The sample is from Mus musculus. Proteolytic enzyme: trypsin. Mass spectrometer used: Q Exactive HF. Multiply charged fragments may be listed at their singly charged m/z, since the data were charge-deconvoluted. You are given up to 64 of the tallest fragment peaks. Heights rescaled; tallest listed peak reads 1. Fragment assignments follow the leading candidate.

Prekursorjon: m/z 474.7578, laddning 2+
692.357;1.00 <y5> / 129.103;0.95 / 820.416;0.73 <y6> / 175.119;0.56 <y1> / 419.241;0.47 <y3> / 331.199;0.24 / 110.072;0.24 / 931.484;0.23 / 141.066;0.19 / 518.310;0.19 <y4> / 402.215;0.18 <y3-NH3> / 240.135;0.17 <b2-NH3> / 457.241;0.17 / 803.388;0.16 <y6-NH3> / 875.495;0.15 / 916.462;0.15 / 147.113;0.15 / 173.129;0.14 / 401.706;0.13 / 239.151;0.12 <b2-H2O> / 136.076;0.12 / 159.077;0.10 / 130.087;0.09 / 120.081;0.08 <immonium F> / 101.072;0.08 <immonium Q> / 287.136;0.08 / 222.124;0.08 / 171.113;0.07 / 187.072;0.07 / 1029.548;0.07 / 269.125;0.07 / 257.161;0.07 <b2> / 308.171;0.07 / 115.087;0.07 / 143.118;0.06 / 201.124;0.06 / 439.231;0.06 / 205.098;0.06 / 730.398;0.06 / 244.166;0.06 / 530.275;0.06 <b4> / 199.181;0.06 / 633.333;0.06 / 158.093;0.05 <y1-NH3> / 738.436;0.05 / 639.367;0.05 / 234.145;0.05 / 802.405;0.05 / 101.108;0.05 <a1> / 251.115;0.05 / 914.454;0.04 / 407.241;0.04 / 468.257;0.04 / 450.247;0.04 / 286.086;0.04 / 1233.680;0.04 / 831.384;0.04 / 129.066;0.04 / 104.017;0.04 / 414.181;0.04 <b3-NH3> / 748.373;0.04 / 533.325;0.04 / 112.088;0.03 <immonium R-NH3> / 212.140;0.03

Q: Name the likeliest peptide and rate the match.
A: KQC(pam)VPFR (0.90)

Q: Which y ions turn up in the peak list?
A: y1, y3, y4, y5 and y6.

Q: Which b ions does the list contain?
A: b2 and b4.

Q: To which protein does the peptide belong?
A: Large ribosomal subunit protein uL22 (Rpl17, Q9CPR4), residues 55 to 61 (other genes whose proteins hold it: 1).